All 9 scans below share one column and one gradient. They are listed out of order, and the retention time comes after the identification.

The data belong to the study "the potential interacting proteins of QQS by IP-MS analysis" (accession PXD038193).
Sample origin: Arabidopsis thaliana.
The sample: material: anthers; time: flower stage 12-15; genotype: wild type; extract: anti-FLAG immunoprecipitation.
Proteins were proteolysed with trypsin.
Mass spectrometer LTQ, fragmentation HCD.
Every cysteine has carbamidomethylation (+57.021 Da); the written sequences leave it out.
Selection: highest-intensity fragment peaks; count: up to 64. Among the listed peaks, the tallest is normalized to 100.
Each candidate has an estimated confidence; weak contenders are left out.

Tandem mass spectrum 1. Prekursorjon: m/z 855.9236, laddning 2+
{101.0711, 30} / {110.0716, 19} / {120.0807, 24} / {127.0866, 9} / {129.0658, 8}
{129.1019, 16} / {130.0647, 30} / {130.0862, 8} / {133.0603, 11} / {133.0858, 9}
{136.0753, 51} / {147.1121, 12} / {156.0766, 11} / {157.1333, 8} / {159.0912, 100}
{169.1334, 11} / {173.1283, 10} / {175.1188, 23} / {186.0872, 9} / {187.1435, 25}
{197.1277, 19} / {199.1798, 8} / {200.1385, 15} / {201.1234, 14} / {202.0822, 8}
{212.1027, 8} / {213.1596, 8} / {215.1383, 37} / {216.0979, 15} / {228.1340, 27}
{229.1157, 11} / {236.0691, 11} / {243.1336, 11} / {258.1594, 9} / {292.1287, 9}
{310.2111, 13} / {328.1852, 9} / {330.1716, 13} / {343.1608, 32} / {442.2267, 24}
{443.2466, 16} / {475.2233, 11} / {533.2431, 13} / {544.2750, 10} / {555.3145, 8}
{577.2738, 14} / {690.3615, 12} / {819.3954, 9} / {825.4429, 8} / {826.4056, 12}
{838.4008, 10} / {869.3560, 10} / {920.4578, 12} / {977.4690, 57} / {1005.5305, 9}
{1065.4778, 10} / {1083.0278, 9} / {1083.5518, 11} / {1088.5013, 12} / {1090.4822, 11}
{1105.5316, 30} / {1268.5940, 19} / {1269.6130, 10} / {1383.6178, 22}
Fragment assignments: y1 +R 175.1188; y4 +CLE 577.2738; y5 +I 690.3615; y6 +E 819.3954; y7 +T 920.4578; y8 +G 977.4690; y9 +Q 1105.5316; y10 +Y 1268.5940; y11 +D 1383.6178; b2 +LT 215.1383; b4 +ID 443.2466; y9-NH3 1088.5013; b2-H2O 197.1277; b3-H2O 310.2111; a2 187.1435; imm Q 101.0711; imm Y 136.0753
Best match: LTIDYQGTEICLER (very strong)
Recorded at 45.6 min

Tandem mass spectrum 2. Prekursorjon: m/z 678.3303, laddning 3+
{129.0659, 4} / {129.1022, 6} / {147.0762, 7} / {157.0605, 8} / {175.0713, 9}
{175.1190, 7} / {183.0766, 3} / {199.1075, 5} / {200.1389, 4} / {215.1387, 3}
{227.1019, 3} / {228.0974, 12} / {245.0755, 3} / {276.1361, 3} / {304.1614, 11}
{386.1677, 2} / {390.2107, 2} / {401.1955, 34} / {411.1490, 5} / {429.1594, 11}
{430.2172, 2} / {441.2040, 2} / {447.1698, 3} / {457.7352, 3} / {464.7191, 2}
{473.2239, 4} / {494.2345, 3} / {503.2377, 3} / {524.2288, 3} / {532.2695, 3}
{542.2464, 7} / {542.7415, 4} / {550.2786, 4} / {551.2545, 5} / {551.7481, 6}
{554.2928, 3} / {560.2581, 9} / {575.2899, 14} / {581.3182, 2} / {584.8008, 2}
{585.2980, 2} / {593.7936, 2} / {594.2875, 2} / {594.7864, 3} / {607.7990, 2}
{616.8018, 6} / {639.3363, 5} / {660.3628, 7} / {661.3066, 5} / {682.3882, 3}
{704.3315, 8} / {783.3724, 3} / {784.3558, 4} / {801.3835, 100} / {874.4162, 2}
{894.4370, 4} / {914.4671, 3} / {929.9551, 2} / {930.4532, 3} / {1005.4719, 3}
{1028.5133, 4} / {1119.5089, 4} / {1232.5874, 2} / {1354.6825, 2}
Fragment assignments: y1 +R 175.1190; y3 +QS 390.2107; y5 +GQ 575.2899; y6 +E 704.3315; y7 +P 801.3835; y7^2+ 401.1955; y8 +L 914.4671; y8^2+ 457.7352; y9 +N 1028.5133; y16^2+ 894.4370; y17^2+ +A 929.9551; b2 +SS 175.0713; b10 1005.4719; b10^2+ 503.2377; b11 +N 1119.5089; b11^2+ 560.2581; b12 +L 1232.5874; b12^2+ 616.8018; y7-H2O 783.3724; y7-NH3 784.3558; b2-H2O 157.0605; b3-H2O 228.0974; b5-H2O 386.1677; b10-H2O^2+ 494.2345; b11-H2O^2+ 551.2545; b11-NH3^2+ 551.7481; b12-H2O^2+ 607.7990; a2 147.0762; internal AG 129.0659; internal PT 199.1075; internal PE 227.1019; internal M[Oxidation]K 276.1361; internal PTQNL 554.2928; y17^2+ 13C 930.4532
Best match: SSAGTM[Oxidation]KPTQNLPEGQQSR (very strong)
Recorded at 9.9 min

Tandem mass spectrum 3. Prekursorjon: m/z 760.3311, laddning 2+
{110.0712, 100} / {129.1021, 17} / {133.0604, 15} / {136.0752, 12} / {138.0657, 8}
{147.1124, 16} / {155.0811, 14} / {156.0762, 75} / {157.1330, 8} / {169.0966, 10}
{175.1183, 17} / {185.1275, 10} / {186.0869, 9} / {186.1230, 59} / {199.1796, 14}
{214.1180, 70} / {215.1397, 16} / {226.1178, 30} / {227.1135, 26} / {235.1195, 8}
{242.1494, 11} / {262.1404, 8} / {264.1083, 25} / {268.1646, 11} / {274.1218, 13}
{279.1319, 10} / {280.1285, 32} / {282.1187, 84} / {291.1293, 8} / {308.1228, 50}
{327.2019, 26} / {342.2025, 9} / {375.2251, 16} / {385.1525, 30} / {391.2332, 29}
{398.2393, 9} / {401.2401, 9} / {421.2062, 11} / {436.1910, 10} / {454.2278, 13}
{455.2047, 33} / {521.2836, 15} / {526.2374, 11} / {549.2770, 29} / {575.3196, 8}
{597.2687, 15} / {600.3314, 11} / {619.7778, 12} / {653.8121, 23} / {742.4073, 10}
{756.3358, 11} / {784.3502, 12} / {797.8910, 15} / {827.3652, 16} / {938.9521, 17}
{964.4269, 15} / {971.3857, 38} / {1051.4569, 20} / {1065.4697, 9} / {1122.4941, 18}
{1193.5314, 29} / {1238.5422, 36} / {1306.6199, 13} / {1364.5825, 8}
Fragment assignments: y1 +H 156.0762; y2 +A 227.1135; y4 +PM 455.2047; y5 +A 526.2374; y9 971.3857; y12 +PGL 1238.5422; y12^2+ 619.7778; b3 +SGH 282.1187; b5 +PG 436.1910; b6 +L 549.2770; b11 1065.4697; b14 +PMA 1364.5825; y1-H2O 138.0657; b3-H2O 264.1083; a6 521.2836; internal PGL 268.1646; imm H 110.0712
Best match: SGHPGLPMGCAPMAH (very strong)
Recorded at 24.1 min

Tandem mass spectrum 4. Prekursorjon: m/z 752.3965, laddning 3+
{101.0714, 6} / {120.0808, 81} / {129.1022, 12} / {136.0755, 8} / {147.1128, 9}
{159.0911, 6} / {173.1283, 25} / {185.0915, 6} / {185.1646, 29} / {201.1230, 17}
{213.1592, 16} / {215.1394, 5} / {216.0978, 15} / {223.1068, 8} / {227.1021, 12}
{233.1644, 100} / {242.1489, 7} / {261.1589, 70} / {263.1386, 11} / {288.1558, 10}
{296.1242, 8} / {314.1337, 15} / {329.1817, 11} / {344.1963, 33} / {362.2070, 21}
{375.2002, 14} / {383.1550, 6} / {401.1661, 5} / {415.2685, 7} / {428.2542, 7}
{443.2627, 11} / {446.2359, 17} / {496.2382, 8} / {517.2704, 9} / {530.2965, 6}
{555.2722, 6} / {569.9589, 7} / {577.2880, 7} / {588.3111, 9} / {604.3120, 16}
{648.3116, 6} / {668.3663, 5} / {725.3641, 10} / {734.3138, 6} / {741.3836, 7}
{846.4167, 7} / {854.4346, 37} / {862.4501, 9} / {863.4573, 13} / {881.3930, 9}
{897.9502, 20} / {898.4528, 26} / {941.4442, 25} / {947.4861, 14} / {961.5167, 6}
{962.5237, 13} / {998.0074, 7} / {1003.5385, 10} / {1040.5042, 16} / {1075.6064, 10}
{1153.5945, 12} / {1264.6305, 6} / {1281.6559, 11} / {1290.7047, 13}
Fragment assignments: y1 +K 147.1128; y3 +NN 375.2002; y4 +A 446.2359; y5 +A 517.2704; y6 +A 588.3111; y7 +H 725.3641; y9 +SE 941.4442; y10 +V 1040.5042; y11 +L 1153.5945; y12 +Q 1281.6559; y14^2+ +SI 741.3836; y16^2+ +PE 854.4346; y17^2+ +S 897.9502; y18^2+ +V 947.4861; b2 +FL 261.1589; b3 +T 362.2070; b19^2+ 998.0074; y1-H2O 129.1022; y12-NH3 1264.6305; b3-H2O 344.1963; b4-H2O 443.2627; b5-H2O 530.2965; a2 233.1644; internal TV-CO 173.1283; internal SP 185.0915; internal LV-CO 185.1646; internal TV 201.1230; internal LV 213.1592; internal LT 215.1394; internal PE 227.1021; internal IQ 242.1489; internal TVS 288.1558; internal SPE-H2O 296.1242; internal SPE 314.1337; internal SIQ 329.1817; internal SPES 401.1661; imm Q 101.0714; imm F 120.0808; y17^2+ 13C 898.4528
Best match: FLTVSPESIQLVSEHAAANNK (very strong)
Recorded at 49.0 min

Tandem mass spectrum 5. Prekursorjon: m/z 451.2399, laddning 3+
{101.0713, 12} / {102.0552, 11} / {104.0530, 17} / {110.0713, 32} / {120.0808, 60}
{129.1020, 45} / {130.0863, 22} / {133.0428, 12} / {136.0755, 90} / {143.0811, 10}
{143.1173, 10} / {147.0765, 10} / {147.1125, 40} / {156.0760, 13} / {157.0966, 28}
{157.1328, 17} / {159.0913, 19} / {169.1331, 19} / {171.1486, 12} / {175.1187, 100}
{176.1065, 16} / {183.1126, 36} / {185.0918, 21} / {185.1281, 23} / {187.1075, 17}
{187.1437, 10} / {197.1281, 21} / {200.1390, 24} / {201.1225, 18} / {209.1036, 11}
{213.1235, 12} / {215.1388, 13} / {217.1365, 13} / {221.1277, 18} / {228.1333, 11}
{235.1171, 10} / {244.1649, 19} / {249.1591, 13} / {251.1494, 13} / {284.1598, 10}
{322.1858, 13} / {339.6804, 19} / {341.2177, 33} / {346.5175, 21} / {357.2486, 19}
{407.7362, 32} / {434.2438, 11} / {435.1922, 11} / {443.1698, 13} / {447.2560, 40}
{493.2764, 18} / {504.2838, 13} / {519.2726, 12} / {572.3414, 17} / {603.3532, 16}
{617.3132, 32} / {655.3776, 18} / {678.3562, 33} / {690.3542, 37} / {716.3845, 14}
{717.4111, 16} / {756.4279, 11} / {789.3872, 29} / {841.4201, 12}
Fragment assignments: y1 +K 147.1125; y2 +P 244.1649; y6 678.3562; y6^2+ 339.6804; y7 +Y 841.4201; y9^2+ +PV 519.2726; y9^3+ 346.5175; b2 +QV 228.1333; y1-H2O 129.1020; y1-NH3 130.0863; b5-H2O 493.2764; a1 101.0713; a2 200.1390; internal VSP 284.1598; imm E 102.0552; imm H 110.0713; imm Y 136.0755
Best match: QVSPVYPHEAPK (very strong)
Recorded at 14.6 min

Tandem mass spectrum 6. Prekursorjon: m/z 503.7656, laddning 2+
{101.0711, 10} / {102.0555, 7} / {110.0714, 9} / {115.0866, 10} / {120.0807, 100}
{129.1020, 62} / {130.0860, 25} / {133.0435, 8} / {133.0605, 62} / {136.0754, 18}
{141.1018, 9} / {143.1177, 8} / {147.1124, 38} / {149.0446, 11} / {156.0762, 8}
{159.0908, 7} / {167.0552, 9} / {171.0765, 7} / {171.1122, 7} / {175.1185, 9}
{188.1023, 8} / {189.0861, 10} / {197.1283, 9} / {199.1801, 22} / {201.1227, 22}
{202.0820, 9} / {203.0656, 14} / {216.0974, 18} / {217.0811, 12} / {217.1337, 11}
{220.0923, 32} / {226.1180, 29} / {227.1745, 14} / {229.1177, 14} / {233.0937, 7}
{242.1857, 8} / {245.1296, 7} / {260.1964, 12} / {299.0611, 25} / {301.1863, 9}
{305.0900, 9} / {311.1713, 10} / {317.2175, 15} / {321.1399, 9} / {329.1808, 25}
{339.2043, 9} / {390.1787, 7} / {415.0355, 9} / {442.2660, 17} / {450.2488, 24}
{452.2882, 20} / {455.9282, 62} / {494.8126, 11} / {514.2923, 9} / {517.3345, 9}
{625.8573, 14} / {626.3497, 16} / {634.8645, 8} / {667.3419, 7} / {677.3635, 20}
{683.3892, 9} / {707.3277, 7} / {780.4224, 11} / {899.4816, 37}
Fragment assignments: y1 +N 133.0605; y2 +S 220.0923; y3 +T 321.1399; b2 +NT 216.0974; b3 +L 329.1808; b4 +L 442.2660; y2-H2O 202.0820; y2-NH3 203.0656; b3-H2O 311.1713; a2 188.1023; a3 301.1863
Best match: NTLLIMTSN (very strong)
Recorded at 36.9 min

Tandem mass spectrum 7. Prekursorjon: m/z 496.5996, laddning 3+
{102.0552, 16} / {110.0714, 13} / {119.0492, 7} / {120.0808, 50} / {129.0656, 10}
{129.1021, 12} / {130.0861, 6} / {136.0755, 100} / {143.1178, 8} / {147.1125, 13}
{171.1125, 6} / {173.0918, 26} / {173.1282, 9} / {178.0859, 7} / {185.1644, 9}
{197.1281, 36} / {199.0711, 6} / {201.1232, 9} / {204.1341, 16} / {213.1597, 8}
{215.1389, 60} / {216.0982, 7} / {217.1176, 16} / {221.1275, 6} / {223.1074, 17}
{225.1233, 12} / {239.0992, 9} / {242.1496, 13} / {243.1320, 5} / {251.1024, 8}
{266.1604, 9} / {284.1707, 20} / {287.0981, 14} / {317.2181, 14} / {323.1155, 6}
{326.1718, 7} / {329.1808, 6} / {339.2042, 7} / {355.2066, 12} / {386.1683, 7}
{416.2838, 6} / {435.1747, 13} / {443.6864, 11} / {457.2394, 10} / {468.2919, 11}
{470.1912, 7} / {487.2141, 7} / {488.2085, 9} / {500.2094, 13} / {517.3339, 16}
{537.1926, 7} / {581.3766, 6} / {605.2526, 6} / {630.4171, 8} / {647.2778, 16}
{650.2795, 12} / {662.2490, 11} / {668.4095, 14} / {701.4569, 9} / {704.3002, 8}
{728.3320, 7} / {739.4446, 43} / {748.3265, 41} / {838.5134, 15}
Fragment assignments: y1 +K 147.1125; y2 +H 284.1707; y3 +A 355.2066; y4 +L 468.2919; y5 +L 581.3766; y6 +S 668.4095; y7 +A 739.4446; y8 +V 838.5134; b2 +YS 251.1024; b5 +DGN 537.1926; b6 +L 650.2795; y1-H2O 129.1021; y1-NH3 130.0861; y2-H2O 266.1604; a2 223.1074; internal DGN 287.0981; imm H 110.0714; imm Y 136.0755
Best match: YSDGNLVASLLAHK (very strong)
Recorded at 49.4 min

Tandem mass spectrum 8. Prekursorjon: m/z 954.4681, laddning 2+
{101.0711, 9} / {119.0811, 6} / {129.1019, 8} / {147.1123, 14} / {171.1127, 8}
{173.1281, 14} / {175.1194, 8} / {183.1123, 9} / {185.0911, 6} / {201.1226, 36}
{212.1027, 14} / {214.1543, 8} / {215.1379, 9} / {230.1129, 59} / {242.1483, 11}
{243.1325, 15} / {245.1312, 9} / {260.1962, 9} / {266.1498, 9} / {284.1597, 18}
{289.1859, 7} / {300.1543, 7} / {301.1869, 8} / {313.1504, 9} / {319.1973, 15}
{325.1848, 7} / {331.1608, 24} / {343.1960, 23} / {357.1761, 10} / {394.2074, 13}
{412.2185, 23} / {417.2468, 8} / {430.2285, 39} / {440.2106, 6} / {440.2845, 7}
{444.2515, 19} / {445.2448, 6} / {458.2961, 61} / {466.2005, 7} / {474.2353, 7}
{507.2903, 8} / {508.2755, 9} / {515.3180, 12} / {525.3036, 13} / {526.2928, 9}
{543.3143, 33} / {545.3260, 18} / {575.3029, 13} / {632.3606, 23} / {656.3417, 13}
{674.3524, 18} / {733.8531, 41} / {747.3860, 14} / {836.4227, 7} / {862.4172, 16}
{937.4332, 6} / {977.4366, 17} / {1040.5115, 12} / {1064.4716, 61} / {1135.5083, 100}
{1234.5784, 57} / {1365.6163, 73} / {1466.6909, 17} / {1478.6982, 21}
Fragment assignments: y1 +K 147.1123; y2 +L 260.1962; y4 +PT 458.2961; y5 +S 545.3260; y6 +S 632.3606; y7 +D 747.3860; y8 +D 862.4172; y9 +D 977.4366; y10 +S 1064.4716; y11 +A 1135.5083; y12 +V 1234.5784; y13 +M 1365.6163; y14 +I 1478.6982; b2 +VT 201.1226; b4 +TQ 430.2285; b5 +I 543.3143; b6 +M 674.3524; y1-H2O 129.1019; y4-H2O 440.2845; b2-H2O 183.1123; b3-H2O 284.1597; b4-H2O 412.2185; b5-H2O 525.3036; b6-H2O 656.3417; a2 173.1281; a5 515.3180; internal VA 171.1127; internal SP 185.0911; internal TQ-H2O 212.1027; internal QI-CO 214.1543; internal TL 215.1379; internal TQ 230.1129; internal QI 242.1483; internal IM 245.1312; internal TTQ-H2O 313.1504; internal TQI-H2O 325.1848; internal TTQ 331.1608; internal TQI 343.1960; internal TQIM 474.2353; imm Q 101.0711
Best match: VTTQIMVASDDDSSPTLK (very strong)
Recorded at 29.6 min

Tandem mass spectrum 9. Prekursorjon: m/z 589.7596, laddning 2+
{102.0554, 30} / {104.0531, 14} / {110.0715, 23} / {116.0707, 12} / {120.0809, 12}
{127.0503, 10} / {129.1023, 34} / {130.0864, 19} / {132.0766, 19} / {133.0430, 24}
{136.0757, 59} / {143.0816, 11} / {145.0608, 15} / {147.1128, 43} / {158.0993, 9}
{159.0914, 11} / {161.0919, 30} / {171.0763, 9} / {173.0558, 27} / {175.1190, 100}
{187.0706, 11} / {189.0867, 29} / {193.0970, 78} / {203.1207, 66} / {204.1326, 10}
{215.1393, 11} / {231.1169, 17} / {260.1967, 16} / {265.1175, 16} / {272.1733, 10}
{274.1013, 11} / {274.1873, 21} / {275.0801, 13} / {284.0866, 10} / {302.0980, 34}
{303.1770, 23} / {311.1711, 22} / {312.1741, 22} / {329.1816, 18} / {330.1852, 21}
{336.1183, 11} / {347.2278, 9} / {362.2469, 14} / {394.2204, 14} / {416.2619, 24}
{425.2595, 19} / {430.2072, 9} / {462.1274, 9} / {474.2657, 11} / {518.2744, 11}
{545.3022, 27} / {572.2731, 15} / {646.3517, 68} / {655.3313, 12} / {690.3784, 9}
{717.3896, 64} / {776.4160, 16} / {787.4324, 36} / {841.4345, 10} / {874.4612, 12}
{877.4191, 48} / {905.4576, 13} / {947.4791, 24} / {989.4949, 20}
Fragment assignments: y1 +R 175.1190; y2 +Q 303.1770; y3 +L 416.2619; y4 +E 545.3022; y5 +T 646.3517; y6 +A 717.3896; y7 +C 877.4191; b2 +N[Deamidated]G 173.0558; b3 +E 302.0980; b4 +C 462.1274; y7-H2O^2+ 430.2072; b3-H2O 284.0866; a2 145.0608; a3 274.1013; imm E 102.0554; imm C(cam) 133.0430
Best match: N[Deamidated]GECATELQR (very strong)
Recorded at 11.7 min